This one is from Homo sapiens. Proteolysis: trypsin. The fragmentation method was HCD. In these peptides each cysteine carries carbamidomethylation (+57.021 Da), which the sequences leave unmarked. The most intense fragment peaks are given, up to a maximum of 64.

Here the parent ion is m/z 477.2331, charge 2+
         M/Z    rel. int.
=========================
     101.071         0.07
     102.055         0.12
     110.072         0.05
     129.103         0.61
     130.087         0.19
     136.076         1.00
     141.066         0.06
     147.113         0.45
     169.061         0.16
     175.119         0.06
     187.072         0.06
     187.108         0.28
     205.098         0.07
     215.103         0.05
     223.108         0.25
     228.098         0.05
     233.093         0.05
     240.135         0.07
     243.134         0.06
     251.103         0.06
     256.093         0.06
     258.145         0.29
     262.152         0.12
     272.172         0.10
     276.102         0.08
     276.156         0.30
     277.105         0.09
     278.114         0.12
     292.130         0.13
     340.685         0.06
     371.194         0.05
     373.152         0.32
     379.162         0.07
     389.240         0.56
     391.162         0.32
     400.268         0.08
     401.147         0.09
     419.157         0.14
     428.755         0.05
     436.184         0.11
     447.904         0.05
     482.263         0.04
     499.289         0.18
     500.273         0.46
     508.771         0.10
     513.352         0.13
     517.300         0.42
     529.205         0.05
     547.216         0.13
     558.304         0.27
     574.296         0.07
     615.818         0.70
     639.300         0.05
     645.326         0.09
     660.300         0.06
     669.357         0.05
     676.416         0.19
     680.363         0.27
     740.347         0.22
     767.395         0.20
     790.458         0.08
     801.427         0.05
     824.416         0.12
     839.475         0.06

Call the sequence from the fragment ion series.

With a charge of 2+, the precursor at m/z 477.2331 amounts to 952.452 Da as a neutral molecule.

y ions read from the C-terminal end; the starting point is water plus a proton (19.018):
y1 147.113: +128.095 = K
y2 276.156: +129.043 = E
y3 389.240: +113.084 = L/I
y4 517.300: +128.060 = Q
y5 680.363: +163.063 = Y
y6 767.395: +87.032 = S
y7 824.416: +57.021 = G
How far from the last y ion to MH+? 129.04 = E

It matches EGSYQLEK, which is 952.450 Da by calculation. The mass differences alone cannot distinguish L from I.

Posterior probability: 0.99
Peak labels: y1 = 147.113 | y2 = 276.156 | y3 = 389.240 | y4 = 517.300 | y5 = 680.363 | y5^2+ = 340.685 | y6 = 767.395 | y7 = 824.416 | b2 = 187.072 | y1-18 = 129.103 | y1-17 = 130.087 | y2-18 = 258.145 | y4-18 = 499.289 | y4-17 = 500.273 | b2-18 = 169.061 | b3-18 = 256.093 | b4-18 = 419.157 | b5-18 = 547.216 | b6-18 = 660.300 | a1 = 102.055 | int SY-28 = 223.108 | int SY-18 = 233.093 | int LE = 243.134 | int SY = 251.103 | int YQ = 292.130 | int QLE = 371.194 | int SYQ = 379.162 | int GSYQ = 436.184 | imm. Q = 101.071 | imm. Y = 136.076